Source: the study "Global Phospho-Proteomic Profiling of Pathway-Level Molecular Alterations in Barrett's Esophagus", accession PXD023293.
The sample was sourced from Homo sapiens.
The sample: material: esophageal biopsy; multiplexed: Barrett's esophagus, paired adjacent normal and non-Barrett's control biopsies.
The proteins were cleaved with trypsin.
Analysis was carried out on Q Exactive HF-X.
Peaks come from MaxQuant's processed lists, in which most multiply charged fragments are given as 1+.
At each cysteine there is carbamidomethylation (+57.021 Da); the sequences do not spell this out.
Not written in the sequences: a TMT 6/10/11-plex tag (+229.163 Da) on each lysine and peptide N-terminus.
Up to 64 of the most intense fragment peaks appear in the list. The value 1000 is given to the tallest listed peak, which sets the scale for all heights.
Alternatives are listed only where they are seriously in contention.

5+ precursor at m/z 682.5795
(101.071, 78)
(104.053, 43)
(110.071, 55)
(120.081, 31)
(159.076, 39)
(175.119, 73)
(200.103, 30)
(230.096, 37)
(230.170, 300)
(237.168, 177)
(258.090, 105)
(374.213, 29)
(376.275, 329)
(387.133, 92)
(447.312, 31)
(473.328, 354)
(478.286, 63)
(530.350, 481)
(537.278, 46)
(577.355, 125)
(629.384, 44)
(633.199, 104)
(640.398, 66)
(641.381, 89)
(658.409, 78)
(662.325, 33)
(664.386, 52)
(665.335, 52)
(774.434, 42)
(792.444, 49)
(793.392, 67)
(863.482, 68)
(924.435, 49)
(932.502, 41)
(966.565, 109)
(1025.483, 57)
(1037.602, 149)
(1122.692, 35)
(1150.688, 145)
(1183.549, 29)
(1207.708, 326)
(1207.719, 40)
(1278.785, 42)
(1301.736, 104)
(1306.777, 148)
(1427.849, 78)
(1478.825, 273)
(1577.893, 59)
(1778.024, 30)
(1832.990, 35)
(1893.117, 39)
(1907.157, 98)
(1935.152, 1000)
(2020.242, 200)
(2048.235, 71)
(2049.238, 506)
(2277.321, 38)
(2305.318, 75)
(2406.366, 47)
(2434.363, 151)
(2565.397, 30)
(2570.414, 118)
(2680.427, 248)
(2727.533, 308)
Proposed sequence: YKSEALGVGDVKLPCEMDAQGPK
Confidence: almost certain, 99%
Close rivals: none
Calculated monoisotopic mass: 3407.8604 Da
Mass error: +0.2 ppm
Intensity explained: 71%
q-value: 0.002
Source protein: Testin (TES, Q9UGI8)
Position in protein: 182-204
Taxon: Homo sapiens
Residues the ladder does not order: Y1-E4, G9-D10, P14-C15
Fragment matches: 101.071 -> imm(Q), 104.053 -> imm(M), 200.103 -> internal-AQ, 230.096 -> internal-PC-28, 230.170 -> intact tag, 237.168 -> y2^2+, 258.090 -> internal-PC, 376.275 -> y1, 387.133 -> internal-PCE, 473.328 -> y2, 530.350 -> y3, 629.384 -> internal-GDVK, 633.199 -> internal-PCEMD, 640.398 -> y4-18, 641.381 -> y4-17, 658.409 -> y4, 966.565 -> b4, 1037.602 -> b5, 1122.692 -> a6, 1150.688 -> b6, 1207.708 -> b7, 1278.785 -> a8, 1306.777 -> b8, 1478.825 -> b10, 1577.893 -> b11, 1907.157 -> a12, 1935.152 -> b12, 2020.242 -> a13, 2048.235 -> b13, 2277.321 -> a15, 2305.318 -> b15, 2406.366 -> a16, 2434.363 -> b16, 2565.397 -> b17, 2680.427 -> b18